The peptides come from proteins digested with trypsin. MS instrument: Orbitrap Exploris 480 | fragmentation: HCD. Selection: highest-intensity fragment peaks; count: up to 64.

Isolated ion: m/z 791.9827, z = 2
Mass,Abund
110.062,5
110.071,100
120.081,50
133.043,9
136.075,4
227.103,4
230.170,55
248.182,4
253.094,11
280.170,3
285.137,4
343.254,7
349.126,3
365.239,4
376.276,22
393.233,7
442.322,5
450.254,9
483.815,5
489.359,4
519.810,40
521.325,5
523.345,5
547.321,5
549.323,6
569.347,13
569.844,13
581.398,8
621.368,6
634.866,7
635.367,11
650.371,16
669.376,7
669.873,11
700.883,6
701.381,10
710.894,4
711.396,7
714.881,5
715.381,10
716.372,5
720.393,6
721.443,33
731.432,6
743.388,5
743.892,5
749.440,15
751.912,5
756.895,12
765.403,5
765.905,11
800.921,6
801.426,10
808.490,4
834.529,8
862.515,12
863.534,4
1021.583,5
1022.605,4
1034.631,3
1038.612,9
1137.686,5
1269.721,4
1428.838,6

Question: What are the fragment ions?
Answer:
y1 +K(+229.16)	376.276
y2 +F	523.345
y4 +PT	721.443
y5 +L	834.529
y7 +TV	1034.631
b1 +(+229.16)-Y	393.233
b2 +G	450.254
b3 +V	549.323
b4 +T	650.371
b5 +V	749.440
b6 +L	862.515
b5-H2O	731.432
a1	365.239
a3	521.325
imm(F)	120.081
imm(Y)	136.075
cleaved tag	230.170

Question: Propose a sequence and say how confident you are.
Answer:
1. (+229.16)-YGVTVLPTFK(+229.16) | 0.99